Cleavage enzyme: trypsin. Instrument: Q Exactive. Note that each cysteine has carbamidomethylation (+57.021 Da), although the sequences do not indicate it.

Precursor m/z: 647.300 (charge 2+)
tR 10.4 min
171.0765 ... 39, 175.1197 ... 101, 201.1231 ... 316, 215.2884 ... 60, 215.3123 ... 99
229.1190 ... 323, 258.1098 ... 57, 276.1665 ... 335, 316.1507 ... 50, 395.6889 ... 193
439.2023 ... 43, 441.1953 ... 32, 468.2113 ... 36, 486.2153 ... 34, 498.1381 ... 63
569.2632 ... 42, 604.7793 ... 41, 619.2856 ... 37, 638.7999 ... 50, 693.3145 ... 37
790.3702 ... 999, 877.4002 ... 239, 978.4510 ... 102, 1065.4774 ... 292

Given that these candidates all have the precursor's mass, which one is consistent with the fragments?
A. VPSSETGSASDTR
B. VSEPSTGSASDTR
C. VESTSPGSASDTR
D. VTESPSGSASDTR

It's C: VESTSPGSASDTR. Per candidate, the matched b and y ions number 3 for A, 6 for B, 11 for C and 6 for D.

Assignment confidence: 99%
Identified fragments:
ion	m/z
y1	175.1197
a2	201.1231
b2	229.1190
y2	276.1665
b3	316.1507
y8²⁺	395.6889
y9²⁺	439.2023
b5-H2O	486.2153
y7	693.3145
y8	790.3702
y9	877.4002
y10	978.4510
y11	1065.4774